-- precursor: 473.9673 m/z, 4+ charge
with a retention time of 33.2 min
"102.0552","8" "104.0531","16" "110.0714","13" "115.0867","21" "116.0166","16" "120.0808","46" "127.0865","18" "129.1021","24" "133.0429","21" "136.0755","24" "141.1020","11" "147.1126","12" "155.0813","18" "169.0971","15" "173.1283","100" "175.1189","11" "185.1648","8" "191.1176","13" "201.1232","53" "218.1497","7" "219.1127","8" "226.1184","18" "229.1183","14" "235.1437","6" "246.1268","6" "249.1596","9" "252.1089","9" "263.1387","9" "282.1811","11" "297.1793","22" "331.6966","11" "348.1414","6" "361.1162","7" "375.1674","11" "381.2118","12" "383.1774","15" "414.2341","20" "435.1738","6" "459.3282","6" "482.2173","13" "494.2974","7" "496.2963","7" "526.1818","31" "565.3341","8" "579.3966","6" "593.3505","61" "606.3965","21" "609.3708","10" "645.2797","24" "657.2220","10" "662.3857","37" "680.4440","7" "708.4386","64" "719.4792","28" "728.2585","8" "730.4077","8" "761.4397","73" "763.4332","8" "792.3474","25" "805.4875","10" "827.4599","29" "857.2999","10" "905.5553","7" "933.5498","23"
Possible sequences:
* HNNC[Carbamidomethyl]MAEC[Carbamidomethyl]LTPAIYAK	very high, 99%
Mods: carbamidomethylation on C4 and carbamidomethylation on C8
Chemical formula: C79H125N23O25S3
Calculated monoisotopic mass: 1891.8379 Da
Matched intensity: 30%
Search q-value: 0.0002
Species: Homo sapiens
Neutral mass: 1891.840 Da
Order not shown by the fragments: H1-N2, N3-C4, C8-L9
Annotated peaks: {"102.06": "imm E", "104.05": "imm M", "110.07": "imm H", "129.10": "y1-H2O", "133.04": "imm C(cam)", "136.08": "imm Y", "147.11": "y1", "201.12": "y2-NH3", "218.15": "y2", "252.11": "b2", "282.18": "internal PAI", "331.70": "y6++", "348.14": "b3-H2O", "361.12": "internal AEC[Carbamidomethyl]", "375.17": "internal C[Carbamidomethyl]LT", "381.21": "y3", "494.30": "y4", "526.18": "b4", "565.33": "y5", "657.22": "b5", "662.39": "y6", "728.26": "b6", "763.43": "y7", "857.30": "b7"}

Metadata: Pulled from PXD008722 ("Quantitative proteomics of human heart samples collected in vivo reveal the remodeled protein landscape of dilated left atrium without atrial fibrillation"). This one is from Homo sapiens. The peptides result from digestion with trypsin. Data were collected with HCD fragmentation on Q Exactive.